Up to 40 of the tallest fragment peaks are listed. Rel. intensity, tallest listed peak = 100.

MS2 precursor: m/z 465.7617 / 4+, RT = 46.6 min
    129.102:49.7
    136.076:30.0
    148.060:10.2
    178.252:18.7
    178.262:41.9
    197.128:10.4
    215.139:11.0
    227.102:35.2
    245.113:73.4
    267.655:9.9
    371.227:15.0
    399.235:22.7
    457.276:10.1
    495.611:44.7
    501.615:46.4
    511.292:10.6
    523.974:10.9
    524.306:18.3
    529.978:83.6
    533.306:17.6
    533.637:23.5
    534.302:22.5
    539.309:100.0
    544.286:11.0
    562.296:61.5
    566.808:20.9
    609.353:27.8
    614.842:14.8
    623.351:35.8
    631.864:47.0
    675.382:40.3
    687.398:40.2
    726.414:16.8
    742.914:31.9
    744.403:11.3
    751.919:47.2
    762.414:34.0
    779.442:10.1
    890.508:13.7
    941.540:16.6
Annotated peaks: y1+ 148.060, y2+ 245.113, b3+ 399.235, b4+ 562.296, b5+ 675.382, b6+ 762.414, b7+ 890.508, b9++ 566.808, b10++ 623.351, b11++ 687.398, b12++ 751.919, b12+++ 501.615, b13+++ 539.309, y2-H2O+ 227.102, b4-H2O+ 544.286, b6-H2O+ 744.403, b10-NH3++ 614.842, b12-H2O++ 742.914, a4+ 534.302, internal-LKE 371.227, imm. Y 136.076
Peptide: ERLYLSKNQLKELPE (prob. 0.99)
Mods: none
Formula: C83H138N22O26
Calculated mass: 1859.0153 Da
Bond coverage: 11 of 14
Protein match: Decorin (DCN, P07585)
Taxon: Homo sapiens
Observed mass: 1859.018 Da
Residues whose order the peaks leave open: E1-L3, N8-Q9

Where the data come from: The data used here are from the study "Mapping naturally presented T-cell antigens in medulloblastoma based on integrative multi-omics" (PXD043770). The sample originates from Homo sapiens. The sample: material: brain tumor tissue; clinical group: medulloblastoma; extract: HLA class II immunoprecipitation (Tü39 and L243). No protease was used to prepare these peptides. The instrument in this experiment was Orbitrap Fusion Lumos; ions were fragmented by HCD.